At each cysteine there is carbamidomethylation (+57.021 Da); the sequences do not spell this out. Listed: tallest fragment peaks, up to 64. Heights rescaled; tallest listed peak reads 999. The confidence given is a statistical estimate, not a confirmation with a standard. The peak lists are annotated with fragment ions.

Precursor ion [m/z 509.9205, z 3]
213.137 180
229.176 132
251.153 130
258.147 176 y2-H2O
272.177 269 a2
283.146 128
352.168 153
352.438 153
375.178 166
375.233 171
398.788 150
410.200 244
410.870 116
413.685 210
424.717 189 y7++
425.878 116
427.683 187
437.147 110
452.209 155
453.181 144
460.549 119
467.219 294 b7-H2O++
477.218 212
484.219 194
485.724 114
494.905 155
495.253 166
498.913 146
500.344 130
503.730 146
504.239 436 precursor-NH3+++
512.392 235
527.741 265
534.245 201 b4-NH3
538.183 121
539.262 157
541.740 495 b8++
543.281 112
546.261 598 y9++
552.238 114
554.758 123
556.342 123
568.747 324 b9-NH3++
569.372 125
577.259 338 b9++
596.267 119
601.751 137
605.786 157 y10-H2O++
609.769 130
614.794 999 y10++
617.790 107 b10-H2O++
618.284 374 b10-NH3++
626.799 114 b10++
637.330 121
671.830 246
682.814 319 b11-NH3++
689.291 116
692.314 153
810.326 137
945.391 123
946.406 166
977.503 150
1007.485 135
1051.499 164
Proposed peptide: WLHNEDRMAVEK
Estimated probability: 99%
Other candidates: n/a
Theoretical neutral mass: 1526.7300 Da
Precursor mass error: +6.3 ppm
Explained intensity: 42%
Neutral mass: 1526.740 Da
Stretches of unproven order: W1-L2, N4-E5, D6-M8, E11-K12

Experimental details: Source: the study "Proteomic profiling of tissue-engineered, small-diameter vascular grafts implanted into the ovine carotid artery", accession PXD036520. The material is from Ovis aries. The proteins were cleaved with trypsin. Data were collected on timsTOF Pro.